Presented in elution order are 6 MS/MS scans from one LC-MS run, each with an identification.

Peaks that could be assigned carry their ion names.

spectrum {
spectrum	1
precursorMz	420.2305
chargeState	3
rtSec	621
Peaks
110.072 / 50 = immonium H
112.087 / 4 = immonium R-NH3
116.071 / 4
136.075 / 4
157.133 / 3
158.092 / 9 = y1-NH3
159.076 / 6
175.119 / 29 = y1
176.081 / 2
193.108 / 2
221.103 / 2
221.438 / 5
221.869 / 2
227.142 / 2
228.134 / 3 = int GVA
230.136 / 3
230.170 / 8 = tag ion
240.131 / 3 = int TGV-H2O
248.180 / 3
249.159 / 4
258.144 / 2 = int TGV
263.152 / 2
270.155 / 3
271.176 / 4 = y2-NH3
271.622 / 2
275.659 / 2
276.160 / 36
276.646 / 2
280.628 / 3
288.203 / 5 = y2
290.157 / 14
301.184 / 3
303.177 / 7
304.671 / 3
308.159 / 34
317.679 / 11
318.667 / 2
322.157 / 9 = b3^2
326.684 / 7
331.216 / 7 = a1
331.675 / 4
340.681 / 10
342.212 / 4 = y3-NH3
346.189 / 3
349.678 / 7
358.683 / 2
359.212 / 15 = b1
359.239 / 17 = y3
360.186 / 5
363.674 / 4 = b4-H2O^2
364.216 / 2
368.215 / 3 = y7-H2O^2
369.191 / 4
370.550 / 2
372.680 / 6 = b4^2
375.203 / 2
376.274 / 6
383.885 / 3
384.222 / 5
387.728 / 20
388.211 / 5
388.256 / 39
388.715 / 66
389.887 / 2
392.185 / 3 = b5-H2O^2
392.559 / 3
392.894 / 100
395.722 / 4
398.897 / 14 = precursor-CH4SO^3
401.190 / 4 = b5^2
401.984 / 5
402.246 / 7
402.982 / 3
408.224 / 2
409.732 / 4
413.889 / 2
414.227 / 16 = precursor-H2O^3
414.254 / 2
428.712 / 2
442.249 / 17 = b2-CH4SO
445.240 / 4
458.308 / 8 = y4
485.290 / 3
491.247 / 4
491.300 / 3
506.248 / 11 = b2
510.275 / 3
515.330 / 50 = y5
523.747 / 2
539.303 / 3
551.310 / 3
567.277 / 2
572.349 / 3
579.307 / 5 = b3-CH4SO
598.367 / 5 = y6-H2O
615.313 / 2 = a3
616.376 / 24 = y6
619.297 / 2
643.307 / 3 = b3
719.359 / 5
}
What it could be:
* [TMT6plex]-EM[Oxidation]HTGVAIR (99%)
Monoisotopic mass: 1257.6702 Da
Bond coverage: 8 of 8
Measured neutral mass: 1257.670 Da
Residues the ladder does not order: none
Likely interfering peptide: [TMT6plex]-TC[Carbamidomethyl]VEHVAGR (3+), giving y3 (303.177), y4 (402.246), b2 (491.247), y5 (539.303), b4 (719.359)

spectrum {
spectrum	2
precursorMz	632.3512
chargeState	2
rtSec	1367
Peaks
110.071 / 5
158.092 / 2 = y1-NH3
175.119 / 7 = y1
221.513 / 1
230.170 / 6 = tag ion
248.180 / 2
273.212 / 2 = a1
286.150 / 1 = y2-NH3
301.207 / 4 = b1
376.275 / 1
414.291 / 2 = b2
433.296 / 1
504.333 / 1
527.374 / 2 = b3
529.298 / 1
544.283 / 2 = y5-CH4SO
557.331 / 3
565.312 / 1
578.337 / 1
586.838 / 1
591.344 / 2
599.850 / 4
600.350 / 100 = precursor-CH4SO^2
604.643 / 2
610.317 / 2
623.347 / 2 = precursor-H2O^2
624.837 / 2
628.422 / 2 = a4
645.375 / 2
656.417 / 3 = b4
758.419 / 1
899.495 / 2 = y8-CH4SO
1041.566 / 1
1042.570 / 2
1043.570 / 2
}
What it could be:
* [TMT6plex]-ALLEM[Oxidation]GTQR (90%)
Monoisotopic mass: 1262.6856 Da
Bond coverage: 5 of 8
Measured neutral mass: 1262.688 Da
Residues the ladder does not order: M5-Q8

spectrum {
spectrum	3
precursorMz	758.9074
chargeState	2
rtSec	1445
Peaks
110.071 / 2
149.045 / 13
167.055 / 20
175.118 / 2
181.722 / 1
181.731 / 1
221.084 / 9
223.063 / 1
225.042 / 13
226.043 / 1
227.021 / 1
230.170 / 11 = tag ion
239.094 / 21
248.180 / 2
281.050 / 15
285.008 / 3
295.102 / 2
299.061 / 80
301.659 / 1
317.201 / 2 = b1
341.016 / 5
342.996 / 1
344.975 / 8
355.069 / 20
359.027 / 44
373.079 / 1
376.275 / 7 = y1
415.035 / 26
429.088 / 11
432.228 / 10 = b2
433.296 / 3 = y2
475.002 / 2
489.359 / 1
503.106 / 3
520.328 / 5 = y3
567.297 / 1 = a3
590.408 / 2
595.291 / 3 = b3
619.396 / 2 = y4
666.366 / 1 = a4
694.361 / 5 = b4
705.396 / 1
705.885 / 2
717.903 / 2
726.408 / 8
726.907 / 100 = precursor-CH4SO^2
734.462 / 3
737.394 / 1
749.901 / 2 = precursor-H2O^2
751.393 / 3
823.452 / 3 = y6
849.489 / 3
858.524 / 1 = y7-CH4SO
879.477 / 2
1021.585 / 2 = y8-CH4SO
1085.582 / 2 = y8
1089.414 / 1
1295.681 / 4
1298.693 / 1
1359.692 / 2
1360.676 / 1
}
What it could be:
* [TMT6plex]-SDYVGM[Oxidation]VSGK[TMT6plex] (90%)
Monoisotopic mass: 1515.8009 Da
Bond coverage: 8 of 9
Protein match: Flavin reductase family protein (DQK91_03870, A0A6P1ZL31)
Residues: 78-87
Species: Oceanidesulfovibrio marinus
Measured neutral mass: 1515.800 Da
Residues the ladder does not order: G5-M6

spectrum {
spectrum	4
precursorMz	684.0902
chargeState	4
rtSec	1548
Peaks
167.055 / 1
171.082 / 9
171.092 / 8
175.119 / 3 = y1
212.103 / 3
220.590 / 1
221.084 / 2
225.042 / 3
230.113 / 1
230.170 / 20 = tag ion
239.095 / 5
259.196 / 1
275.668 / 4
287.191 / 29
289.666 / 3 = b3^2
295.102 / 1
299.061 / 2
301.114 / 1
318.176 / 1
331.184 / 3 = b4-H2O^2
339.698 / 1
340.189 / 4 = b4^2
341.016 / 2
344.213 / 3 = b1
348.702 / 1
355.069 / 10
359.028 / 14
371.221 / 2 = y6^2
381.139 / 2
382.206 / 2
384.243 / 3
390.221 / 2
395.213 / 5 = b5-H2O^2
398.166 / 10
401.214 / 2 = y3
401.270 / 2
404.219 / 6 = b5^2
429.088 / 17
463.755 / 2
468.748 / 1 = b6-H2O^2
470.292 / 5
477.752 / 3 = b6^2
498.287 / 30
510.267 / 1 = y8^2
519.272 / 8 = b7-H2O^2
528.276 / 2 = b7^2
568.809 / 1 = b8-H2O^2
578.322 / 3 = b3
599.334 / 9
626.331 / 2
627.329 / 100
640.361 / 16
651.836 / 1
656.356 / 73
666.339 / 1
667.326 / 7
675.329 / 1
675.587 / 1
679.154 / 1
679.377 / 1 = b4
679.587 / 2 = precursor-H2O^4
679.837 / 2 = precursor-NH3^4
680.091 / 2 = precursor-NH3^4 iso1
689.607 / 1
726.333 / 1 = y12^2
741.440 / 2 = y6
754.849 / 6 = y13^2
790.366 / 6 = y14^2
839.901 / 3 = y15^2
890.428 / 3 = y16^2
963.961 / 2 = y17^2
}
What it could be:
* [TMT6plex]-NPHTQFTVAGGC[Carbamidomethyl]TNYDALRPER (99%)
Monoisotopic mass: 2732.3292 Da
Bond coverage: 13 of 21
Protein match: Periplasmic [NiFe] hydrogenase large subunit (DQK91_07035, A0A6P1ZIP9)
Residues: 220-241
Species: Oceanidesulfovibrio marinus
Measured neutral mass: 2732.332 Da
Residues the ladder does not order: P2-H3, G11-N14, Y15-D16, A17-R19, P20-E21

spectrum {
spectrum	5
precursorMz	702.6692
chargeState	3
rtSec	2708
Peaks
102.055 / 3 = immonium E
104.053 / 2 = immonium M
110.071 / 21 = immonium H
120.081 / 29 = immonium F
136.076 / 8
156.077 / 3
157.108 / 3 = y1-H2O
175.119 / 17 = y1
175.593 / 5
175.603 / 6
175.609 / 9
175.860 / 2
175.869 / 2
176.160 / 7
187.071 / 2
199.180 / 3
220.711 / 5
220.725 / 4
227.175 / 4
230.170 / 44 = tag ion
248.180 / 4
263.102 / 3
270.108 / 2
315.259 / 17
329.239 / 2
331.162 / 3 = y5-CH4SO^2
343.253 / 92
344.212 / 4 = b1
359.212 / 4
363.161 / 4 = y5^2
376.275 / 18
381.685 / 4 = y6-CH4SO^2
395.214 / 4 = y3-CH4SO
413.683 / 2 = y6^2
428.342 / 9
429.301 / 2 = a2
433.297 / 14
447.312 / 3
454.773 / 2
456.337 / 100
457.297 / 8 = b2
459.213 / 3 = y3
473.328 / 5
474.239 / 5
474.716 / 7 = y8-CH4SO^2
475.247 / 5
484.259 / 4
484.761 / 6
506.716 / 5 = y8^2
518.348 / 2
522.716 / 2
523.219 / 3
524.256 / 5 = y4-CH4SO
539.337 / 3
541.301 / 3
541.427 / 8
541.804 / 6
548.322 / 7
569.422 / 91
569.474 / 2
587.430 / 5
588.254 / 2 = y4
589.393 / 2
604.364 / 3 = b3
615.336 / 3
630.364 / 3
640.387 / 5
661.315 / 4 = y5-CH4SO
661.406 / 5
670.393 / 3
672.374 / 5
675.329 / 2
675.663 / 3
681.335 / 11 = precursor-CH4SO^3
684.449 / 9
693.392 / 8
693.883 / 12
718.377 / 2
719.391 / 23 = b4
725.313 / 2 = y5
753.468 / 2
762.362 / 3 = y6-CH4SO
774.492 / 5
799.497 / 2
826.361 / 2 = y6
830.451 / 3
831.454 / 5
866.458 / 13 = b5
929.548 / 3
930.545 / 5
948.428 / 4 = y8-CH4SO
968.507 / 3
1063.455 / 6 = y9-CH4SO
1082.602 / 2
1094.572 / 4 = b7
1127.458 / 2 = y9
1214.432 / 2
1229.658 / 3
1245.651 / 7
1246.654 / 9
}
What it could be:
* [TMT6plex]-NIFDFLDGETHEHM[Oxidation]R (99%)
Monoisotopic mass: 2104.9839 Da
Bond coverage: 12 of 14
Protein match: histidine kinase (DQK91_00690, A0A6P1ZL03)
Residues: 98-112
Species: Oceanidesulfovibrio marinus
Measured neutral mass: 2104.986 Da
Residues the ladder does not order: G8-E9, H13-M14

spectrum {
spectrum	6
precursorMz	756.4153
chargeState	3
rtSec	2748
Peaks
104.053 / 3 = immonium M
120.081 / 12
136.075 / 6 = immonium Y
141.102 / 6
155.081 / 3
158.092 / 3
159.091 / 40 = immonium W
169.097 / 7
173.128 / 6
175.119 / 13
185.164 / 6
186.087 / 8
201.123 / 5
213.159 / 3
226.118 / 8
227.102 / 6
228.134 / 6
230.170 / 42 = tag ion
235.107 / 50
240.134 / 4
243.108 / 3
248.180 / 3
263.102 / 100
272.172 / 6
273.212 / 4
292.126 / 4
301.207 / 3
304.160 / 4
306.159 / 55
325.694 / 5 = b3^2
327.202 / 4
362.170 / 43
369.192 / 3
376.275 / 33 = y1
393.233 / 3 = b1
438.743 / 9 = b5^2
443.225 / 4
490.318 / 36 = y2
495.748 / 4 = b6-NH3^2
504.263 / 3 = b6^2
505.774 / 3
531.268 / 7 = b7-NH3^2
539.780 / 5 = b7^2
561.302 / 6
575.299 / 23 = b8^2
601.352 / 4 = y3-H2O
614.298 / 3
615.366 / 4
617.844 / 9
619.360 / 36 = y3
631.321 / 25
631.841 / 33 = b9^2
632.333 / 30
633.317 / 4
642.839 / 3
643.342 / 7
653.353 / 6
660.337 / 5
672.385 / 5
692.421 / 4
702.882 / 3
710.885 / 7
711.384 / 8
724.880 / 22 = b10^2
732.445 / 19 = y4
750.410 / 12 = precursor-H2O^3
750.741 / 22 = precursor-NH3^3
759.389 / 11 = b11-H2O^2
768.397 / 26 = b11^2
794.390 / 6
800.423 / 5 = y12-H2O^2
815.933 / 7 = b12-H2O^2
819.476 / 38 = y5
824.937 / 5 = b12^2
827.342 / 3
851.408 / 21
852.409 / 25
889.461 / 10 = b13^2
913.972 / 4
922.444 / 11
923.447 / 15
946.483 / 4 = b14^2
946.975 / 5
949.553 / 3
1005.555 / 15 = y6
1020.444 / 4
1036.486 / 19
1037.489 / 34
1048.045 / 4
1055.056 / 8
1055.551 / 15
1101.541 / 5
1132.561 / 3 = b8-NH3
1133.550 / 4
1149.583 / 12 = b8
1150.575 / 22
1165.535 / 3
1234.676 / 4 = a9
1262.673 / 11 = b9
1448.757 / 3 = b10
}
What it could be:
* [TMT6plex]-YTRPEMAALWSLENK[TMT6plex] (99%)
Monoisotopic mass: 2266.2186 Da
Bond coverage: 12 of 14
Protein match: Adenylosuccinate lyase (DQK91_03255, A0A6P1ZMV8)
Residues: 5-19
Species: Oceanidesulfovibrio marinus
Measured neutral mass: 2266.224 Da
Residues the ladder does not order: T2-R3, P4-E5

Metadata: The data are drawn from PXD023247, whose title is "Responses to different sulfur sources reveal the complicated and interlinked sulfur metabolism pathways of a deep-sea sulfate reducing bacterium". The material is from Oceanidesulfovibrio marinus. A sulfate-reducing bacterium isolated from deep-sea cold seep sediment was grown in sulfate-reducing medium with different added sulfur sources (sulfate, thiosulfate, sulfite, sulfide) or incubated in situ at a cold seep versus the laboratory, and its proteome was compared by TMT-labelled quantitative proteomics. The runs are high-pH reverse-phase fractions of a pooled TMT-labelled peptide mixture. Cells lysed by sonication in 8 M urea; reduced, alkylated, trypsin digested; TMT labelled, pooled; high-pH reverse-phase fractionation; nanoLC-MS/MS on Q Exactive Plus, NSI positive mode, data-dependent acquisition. Sample conditions: run type: fraction series; strain: CS1; material: cells. Proteins were subjected to digestion with trypsin. Mass spectrometer Q Exactive Plus, fragmentation HCD.